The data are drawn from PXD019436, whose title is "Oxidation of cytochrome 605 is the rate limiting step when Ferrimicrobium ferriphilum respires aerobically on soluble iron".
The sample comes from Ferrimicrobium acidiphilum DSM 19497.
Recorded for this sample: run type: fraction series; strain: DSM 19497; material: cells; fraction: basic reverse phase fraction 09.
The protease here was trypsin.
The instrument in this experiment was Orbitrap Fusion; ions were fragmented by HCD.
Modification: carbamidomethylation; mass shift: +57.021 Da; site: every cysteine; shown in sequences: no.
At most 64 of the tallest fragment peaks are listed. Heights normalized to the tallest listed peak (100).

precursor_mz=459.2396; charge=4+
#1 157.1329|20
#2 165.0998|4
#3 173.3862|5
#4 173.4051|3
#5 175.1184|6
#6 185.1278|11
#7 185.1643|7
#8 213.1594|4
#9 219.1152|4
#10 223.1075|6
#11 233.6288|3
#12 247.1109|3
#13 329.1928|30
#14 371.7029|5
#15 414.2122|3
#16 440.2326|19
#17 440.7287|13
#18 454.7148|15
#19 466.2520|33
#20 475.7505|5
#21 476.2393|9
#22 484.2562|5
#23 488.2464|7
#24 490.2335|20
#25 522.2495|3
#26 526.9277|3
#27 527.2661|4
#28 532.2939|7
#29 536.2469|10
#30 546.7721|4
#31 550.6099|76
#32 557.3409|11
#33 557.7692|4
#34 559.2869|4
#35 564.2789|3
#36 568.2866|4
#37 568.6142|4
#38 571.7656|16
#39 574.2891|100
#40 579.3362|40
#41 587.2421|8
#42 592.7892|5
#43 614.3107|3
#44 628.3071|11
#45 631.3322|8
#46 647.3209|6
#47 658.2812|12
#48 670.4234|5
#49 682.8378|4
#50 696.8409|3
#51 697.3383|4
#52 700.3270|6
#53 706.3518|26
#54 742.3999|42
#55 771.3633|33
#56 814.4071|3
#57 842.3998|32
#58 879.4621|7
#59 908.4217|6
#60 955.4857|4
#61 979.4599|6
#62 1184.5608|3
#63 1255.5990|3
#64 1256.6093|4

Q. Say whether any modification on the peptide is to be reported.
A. None to report.

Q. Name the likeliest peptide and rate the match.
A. LAAERDDIAHYLHPGR (99%)

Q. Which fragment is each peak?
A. y15+++ = 574.2891, y14+++ = 550.6099, y6+ = 742.3999, y5+ = 579.3362, b7+ = 771.3633, y4+ = 466.2520, y3+ = 329.1928, a2+ = 157.1329, y7++ = 440.2326, b11++ = 628.3071, b2+ = 185.1278, y9++ = 532.2939, y7+ = 879.4621, y1+ = 175.1184, y11++ = 647.3209, y6++ = 371.7029, y8++ = 475.7505, y13+++ 13C = 527.2661, b10++ = 546.7721, b9+ = 955.4857, b11+ 13C = 1256.6093, y3++ = 165.0998, y4++ = 233.6288, internal-HYL = 414.2122, b11+ = 1255.5990, y13+++ = 526.9277

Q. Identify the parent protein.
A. Phenylalanine--tRNA ligase alpha subunit (pheS, A0A0D8FTR1), residues 94 to 109.

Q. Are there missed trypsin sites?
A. Cleavage was missed after R5, for a total of 1.

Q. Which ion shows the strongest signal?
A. m/z 574.2891, ion y15+++, the last 15 residues (AAERDDIAHYLHPGR), charge 3+.